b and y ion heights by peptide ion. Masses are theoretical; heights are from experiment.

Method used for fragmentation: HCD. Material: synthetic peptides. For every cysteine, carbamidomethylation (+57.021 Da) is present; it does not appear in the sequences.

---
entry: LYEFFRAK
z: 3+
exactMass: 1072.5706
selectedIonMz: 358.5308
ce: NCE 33
x: [147.113, 218.150, 261.163, 334.698, 374.251, 521.319, 668.388, 797.430]
ab: [41, 12, 2, 10, 17, 56, 100, 51]
assignment: ["y1", "y2", "y4(2+)", "y5(2+)", "y3", "y4", "y5", "y6"]

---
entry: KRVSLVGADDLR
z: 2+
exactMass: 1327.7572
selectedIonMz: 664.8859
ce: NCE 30
x: [175.119, 285.203, 288.203, 403.230, 518.257, 521.288, 600.838, 646.315, 683.456, 745.384, 926.542, 945.500, 1041.569, 1044.568, 1154.653]
ab: [10, 3, 100, 11, 1, 3, 4, 3, 2, 1, 11, 3, 59, 6, 2]
assignment: ["y1", "b2", "y2", "y3", "y4", "b10(2+)", "y11(2+)", "y6", "b6", "y7", "b9", "y9", "b10", "y10", "b11"]

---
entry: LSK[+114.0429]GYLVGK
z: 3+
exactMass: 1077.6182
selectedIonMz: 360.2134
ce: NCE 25
x: [147.113, 152.105, 201.123, 204.134, 208.647, 222.134, 303.203, 332.177, 416.287, 439.758, 443.261, 483.274, 500.283, 579.350, 636.372, 663.346, 776.430]
ab: [22, 6, 66, 100, 8, 1, 94, 1, 45, 15, 2, 27, 3, 8, 48, 20, 4]
assignment: ["y1", "y3(2+)", "b2", "y2", "y4(2+)", "b3(2+)", "y3", "b5(2+)", "y4", "y7(2+)", "b3", "y8(2+)", "b4", "y5", "y6", "b5", "b6"]

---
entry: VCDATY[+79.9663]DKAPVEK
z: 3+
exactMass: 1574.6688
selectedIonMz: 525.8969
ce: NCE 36
x: [147.113, 260.106, 276.155, 375.133, 375.224, 472.277, 515.236, 543.314, 565.760, 601.279, 658.792, 671.409, 738.807, 786.436, 1029.465, 1130.513, 1201.550, 1316.577]
ab: [44, 25, 40, 6, 7, 100, 23, 38, 53, 39, 23, 17, 14, 35, 28, 24, 13, 2]
assignment: ["y1", "b2", "y2", "b3", "y3", "y4", "y8(2+)", "y5", "y9(2+)", "y10(2+)", "y11(2+)", "y6", "y12(2+)", "y7", "y8", "y9", "y10", "y11"]

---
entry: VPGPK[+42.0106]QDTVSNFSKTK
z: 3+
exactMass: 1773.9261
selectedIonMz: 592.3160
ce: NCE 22
x: [197.128, 248.160, 362.703, 406.219, 433.224, 455.753, 463.287, 482.759, 506.277, 521.308, 526.275, 610.356, 656.830, 724.399, 761.399, 764.394, 789.910, 811.431, 814.918, 838.436, 865.441, 910.499, 964.510]
ab: [15, 4, 8, 31, 23, 8, 12, 4, 15, 4, 8, 8, 4, 19, 12, 15, 100, 62, 4, 38, 27, 8, 15]
assignment: ["b2", "y2", "y6(2+)", "y7(2+)", "b8(2+)", "y8(2+)", "y4", "b9(2+)", "y9(2+)", "b5", "b10(2+)", "y5", "b12(2+)", "y6", "y13(2+)", "b7", "y14(2+)", "y7", "b15(2+)", "y15(2+)", "b8", "y8", "b9"]

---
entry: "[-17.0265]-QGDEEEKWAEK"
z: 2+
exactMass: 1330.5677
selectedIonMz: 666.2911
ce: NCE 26
x: [147.113, 276.155, 284.088, 347.193, 413.130, 460.230, 524.751, 533.272, 542.173, 582.264, 610.775, 661.367, 671.216, 790.409, 799.310, 919.452, 985.390, 1056.427, 1185.469]
ab: [100, 64, 25, 78, 52, 21, 99, 88, 48, 22, 6, 72, 36, 80, 12, 42, 44, 60, 73]
assignment: ["y1", "y2", "b3", "y3", "b4", "y7(2+)", "y8(2+)", "y4", "b5", "y9(2+)", "y10(2+)", "y5", "b6", "y6", "b7", "y7", "b8", "b9", "b10"]

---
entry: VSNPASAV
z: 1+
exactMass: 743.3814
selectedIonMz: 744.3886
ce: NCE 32
x: [118.086, 187.108, 189.123, 276.155, 301.151, 347.193, 398.203, 444.245, 469.241, 556.273, 558.288, 627.310]
ab: [1, 4, 2, 10, 20, 3, 15, 100, 12, 8, 6, 9]
assignment: ["y1", "b2", "y2", "y3", "b3", "y4", "b4", "y5", "b5", "b6", "y6", "b7"]

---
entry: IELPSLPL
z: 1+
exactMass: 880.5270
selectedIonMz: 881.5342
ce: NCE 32
x: [229.155, 243.134, 342.239, 356.218, 526.324, 540.303, 639.408, 653.387]
ab: [100, 60, 17, 34, 31, 55, 8, 21]
assignment: ["y2", "b2", "y3", "b3", "y5", "b5", "y6", "b6"]